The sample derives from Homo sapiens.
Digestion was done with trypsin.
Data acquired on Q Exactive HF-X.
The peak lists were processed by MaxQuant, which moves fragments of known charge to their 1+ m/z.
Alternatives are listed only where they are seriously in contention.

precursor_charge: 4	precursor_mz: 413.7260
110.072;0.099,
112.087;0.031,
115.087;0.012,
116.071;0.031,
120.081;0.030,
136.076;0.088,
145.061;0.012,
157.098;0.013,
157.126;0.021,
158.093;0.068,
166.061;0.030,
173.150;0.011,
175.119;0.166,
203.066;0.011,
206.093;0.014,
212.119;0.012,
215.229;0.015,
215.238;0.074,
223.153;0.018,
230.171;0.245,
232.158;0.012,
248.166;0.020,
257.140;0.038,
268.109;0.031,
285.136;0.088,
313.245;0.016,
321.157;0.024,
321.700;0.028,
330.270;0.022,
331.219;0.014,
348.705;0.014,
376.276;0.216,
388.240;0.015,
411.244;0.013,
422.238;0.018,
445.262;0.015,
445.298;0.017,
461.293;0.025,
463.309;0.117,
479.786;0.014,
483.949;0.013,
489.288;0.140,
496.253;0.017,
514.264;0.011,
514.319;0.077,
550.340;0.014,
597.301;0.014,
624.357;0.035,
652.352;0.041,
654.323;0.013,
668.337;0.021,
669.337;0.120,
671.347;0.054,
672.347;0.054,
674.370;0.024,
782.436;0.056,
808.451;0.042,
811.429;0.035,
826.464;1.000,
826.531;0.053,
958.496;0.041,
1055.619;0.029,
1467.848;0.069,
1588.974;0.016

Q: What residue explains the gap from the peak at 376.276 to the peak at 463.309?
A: It works out to 87.033, which fits serine (S) (residue mass 87.032).

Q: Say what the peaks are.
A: [(376.276, "y(1)+ +K(tmt)"), (463.309, "y(2)+ +S"), (232.158, "y(2)++"), (550.340, "y(3)+ +S"), (285.136, "b(2)+ +FH"), (321.700, "b(3)++ +K(tmt)"), (422.238, "b(5)++ +NS"), (958.496, "b(6)+ +D"), (445.298, "y(2)-H2O+"), (223.153, "y(2)-H2O++"), (514.264, "b(7)-H2O++"), (257.140, "a(2)+"), (110.072, "H immonium"), (120.081, "F immonium"), (230.171, "whole tag")]

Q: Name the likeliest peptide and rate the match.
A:
1) FHK(tmt)NSDSGSSK(tmt): confident

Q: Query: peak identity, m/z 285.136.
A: mz=285.136; ion=b(2)+; description=the first 2 residues (FH), charge 1+